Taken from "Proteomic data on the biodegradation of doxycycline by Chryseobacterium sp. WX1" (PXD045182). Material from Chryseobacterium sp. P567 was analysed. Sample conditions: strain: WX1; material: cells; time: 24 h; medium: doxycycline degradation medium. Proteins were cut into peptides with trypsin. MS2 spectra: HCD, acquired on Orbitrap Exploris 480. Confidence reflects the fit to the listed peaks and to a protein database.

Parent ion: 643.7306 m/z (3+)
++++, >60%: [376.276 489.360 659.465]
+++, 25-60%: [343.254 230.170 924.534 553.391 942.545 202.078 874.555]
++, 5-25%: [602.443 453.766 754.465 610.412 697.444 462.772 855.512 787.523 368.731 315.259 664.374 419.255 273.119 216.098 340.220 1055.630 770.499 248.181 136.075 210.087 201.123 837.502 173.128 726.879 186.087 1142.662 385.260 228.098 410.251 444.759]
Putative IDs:
  [TMT6plex]-IPIGSGTSLSQGLIK[TMT6plex] (0.99)
Molecular formula: C81[13C]8H155N19[15N]2O25 | Theoretical neutral mass: 1928.1712 Da | Bonds covered: 13 of 14 | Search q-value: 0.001 | Precursor neutral mass: 1928.170 Da | Order taken from the database: P2-I3
Fragment ions: [(173.128, "int. SL-CO"), (186.087, "int. QG"), (201.123, "int. SL"), (216.098, "int. SQ"), (230.170, "cleaved tag"), (273.119, "int. SQG"), (315.259, "a1"), (343.254, "b1"), (376.276, "y1"), (489.360, "y2"), (553.391, "b3"), (602.443, "y3"), (610.412, "b4"), (659.465, "y4"), (697.444, "b5"), (754.465, "b6"), (770.499, "y5-NH3"), (787.523, "y5"), (837.502, "b7-H2O"), (855.512, "b7"), (874.555, "y6"), (924.534, "b8-H2O"), (942.545, "b8"), (1055.630, "b9"), (1142.662, "b10")]